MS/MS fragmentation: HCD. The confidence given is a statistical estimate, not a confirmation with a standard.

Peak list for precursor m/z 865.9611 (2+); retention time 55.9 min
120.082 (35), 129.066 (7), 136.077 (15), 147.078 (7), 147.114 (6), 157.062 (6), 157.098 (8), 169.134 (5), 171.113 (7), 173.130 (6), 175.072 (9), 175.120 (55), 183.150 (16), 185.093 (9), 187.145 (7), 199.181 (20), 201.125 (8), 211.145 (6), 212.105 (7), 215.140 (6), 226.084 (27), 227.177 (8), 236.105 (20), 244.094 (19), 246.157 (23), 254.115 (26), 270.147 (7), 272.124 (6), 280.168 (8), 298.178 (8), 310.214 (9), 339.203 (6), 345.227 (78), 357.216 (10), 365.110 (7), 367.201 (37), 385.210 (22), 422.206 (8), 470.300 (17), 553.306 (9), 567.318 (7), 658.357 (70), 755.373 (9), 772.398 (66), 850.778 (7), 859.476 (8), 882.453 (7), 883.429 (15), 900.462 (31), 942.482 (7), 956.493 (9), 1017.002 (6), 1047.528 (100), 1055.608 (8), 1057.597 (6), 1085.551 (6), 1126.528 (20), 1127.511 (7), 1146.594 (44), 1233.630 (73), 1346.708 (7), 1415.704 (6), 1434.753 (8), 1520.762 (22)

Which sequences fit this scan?
1. LPSSLSVFQNPTDVAR 99%

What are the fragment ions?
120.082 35 imm(F)
129.066 7 ?
136.077 15 ?
147.078 7 internal-SS-28
147.114 6 ?
157.062 6 internal-SS-18
157.098 8 internal-PS-28
169.134 5 ?
171.113 7 internal-VA
173.130 6 internal-SL-28
175.072 9 internal-SS
175.120 55 y1
183.150 16 a2
185.093 9 internal-PS
187.145 7 ?
199.181 20 ?
201.125 8 internal-SL
211.145 6 b2
212.105 7 internal-NP
215.140 6 ?
226.084 27 ?
227.177 8 ?
236.105 20 ?
244.094 19 ?
246.157 23 y2
254.115 26 internal-PSS-18
270.147 7 ?
272.124 6 internal-PSS
280.168 8 b3-18
298.178 8 b3
310.214 9 ?
339.203 6 ?
345.227 78 y3
357.216 10 a4
365.110 7 ?
367.201 37 b4-18
385.210 22 b4
422.206 8 ?
470.300 17 ?
553.306 9 ?
567.318 7 b6-18
658.357 70 y6
755.373 9 y7-17
772.398 66 y7
850.778 7 ?
859.476 8 ?
882.453 7 y8-18
883.429 15 y8-17
900.462 31 y8
942.482 7 ?
956.493 9 ?
1017.002 6 ?
1047.528 100 y9
1055.608 8 ?
1057.597 6 ?
1085.551 6 ?
1126.528 20 ?
1127.511 7 ?
1146.594 44 y10
1233.630 73 y11
1346.708 7 y12
1415.704 6 ?
1434.753 8 ?
1520.762 22 ?

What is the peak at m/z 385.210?
The peak at m/z 385.210 is assigned to b4, which represents the first 4 residues (LPSS), charge 1+.

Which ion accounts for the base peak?
The annotation at m/z 1047.528 is y9, which stands for the last 9 residues (FQNPTDVAR), charge 1+.

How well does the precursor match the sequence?
The expected m/z is 865.9572, making the error +4.5 ppm.

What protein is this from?
Serine/threonine-protein kinase B-raf (BRAF, P15056), residues 131 to 146.